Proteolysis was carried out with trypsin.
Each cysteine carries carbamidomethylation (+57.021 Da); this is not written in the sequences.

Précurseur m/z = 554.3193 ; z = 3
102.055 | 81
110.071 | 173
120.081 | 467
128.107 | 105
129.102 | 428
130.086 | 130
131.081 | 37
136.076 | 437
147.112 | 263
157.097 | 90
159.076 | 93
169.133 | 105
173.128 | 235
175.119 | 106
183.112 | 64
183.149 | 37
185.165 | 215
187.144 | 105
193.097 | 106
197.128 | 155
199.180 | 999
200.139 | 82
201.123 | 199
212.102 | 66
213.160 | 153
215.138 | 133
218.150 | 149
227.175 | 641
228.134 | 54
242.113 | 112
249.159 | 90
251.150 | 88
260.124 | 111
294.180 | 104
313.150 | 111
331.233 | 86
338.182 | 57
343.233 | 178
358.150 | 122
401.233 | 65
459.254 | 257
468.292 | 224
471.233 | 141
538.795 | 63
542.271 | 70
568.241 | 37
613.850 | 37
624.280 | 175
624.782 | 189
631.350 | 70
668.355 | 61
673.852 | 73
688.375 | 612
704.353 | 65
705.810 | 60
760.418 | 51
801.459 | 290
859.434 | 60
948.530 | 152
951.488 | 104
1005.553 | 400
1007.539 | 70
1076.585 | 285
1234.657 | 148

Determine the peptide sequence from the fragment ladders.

Converting the precursor at m/z 554.3193 (3+) to neutral mass gives 1659.936 Da.

Stepping through the y ions from the C-terminus, beginning from water plus a proton (19.018):
y1 147.112: +128.094 = K
y2 218.150: +71.038 = A
y3 331.233: +113.083 = L/I
y4 468.292: +137.059 = H
y5 631.350: +163.058 = Y
y6 688.375: +57.025 = G
y7 801.459: +113.084 = L/I
y8 948.530: +147.071 = F
y9 1005.553: +57.023 = G
y10 1076.585: +71.032 = A
y12 1234.657: +158.072 = a gap that may be A + S, or G + T (this step gives no order)
Delta (MH+ - last y): 426.29 = an open gap

Sequence with mass gaps: [426.29][158.072]AGFLGYHLAK. Leu and Ile weigh the same, so both are written L.

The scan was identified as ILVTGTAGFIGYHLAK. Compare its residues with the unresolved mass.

- ILVT: calculated 426.284, observed 426.29
- GT: calculated 158.069, observed 158.072
Peptide mass: 1659.935 Da (calculated).

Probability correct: 0.99
Fragment ions: [(199.180, "a2"), (227.175, "b2"), (688.375, "y6"), (120.081, "imm(F)"), (136.076, "imm(Y)"), (129.102, "y1-H2O"), (1005.553, "y9"), (801.459, "y7"), (1076.585, "y10"), (147.112, "y1"), (468.292, "y4"), (185.165, "LV-CO internal"), (201.123, "y2-NH3"), (110.071, "imm(H)"), (213.160, "LV internal"), (948.530, "y8"), (218.150, "y2"), (1234.657, "y12"), (471.233, "IGYH internal"), (130.086, "y1-NH3"), (358.150, "GYH internal"), (242.113, "TGT-H2O internal"), (260.124, "TGT internal"), (159.076, "TG internal"), (251.150, "HL internal"), (331.233, "y3"), (200.139, "y2-H2O"), (631.350, "y5"), (401.233, "y7++"), (538.795, "y10++"), (668.355, "y13++"), (131.081, "TG-CO internal")]